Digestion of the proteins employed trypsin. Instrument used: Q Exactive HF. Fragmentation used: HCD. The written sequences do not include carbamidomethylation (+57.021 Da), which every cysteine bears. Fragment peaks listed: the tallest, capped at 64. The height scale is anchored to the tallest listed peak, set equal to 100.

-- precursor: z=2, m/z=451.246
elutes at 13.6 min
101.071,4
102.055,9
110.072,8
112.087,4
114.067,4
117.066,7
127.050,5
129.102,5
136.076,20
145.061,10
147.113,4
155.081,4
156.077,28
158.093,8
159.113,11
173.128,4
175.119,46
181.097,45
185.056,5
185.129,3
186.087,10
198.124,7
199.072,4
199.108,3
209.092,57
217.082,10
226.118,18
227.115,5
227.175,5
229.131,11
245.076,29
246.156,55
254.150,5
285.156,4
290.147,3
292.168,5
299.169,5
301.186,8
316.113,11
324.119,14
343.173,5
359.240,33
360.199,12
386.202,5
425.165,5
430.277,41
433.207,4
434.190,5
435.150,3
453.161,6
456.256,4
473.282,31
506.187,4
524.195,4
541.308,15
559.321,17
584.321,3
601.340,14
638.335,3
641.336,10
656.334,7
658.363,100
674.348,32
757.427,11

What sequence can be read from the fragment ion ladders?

With m/z 451.246 and charge 2+, the precursor has a neutral mass of 900.477 Da.

Take water plus a proton (19.018) as the start and read the y series from the C-terminus:
y1 175.119: +156.101 = R
y2 246.156: +71.037 = A
y3 360.199: +114.043 = N
y4 473.282: +113.083 = L/I
y5 601.340: +128.058 = Q
y6 658.363: +57.023 = G
y7 757.427: +99.064 = V
Last y ion to MH+: 144.06 = perhaps G + S (order unknown)

From the N-terminus, the b series, with one proton (1.007) as its origin:
b2 145.061: +144.054 = perhaps G + S (order unknown)
b ion 656.334: +511.273 = a gap, not read here
End of the b ladder to MH+ - H2O: 227.14 = perhaps A + R, or L/I + N, or Q + V (order unknown)

Combined: <144.054>VGQLNAR. These steps give only the mass of each gap. Mass does not tell L from I, so L stands for either.

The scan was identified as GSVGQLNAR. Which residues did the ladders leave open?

GS accounts for the 144.054 gap (calc. 144.053).
Calculated mass 900.478 Da; observed 900.477 Da.

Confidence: 0.99
Assignments: 101.071 = imm Q, 112.087 = imm R-NH3, 117.066 = a2, 127.050 = b2-H2O, 145.061 = b2, 158.093 = y1-NH3, 175.119 = y1, 186.087 = internal GQ, 226.118 = b3-H2O, 229.131 = y2-NH3, 246.156 = y2, 285.156 = internal VGQ, 299.169 = internal GQL, 343.173 = y3-NH3, 360.199 = y3, 456.256 = y4-NH3, 473.282 = y4, 601.340 = y5, 641.336 = y6-NH3, 656.334 = b7, 658.363 = y6, 757.427 = y7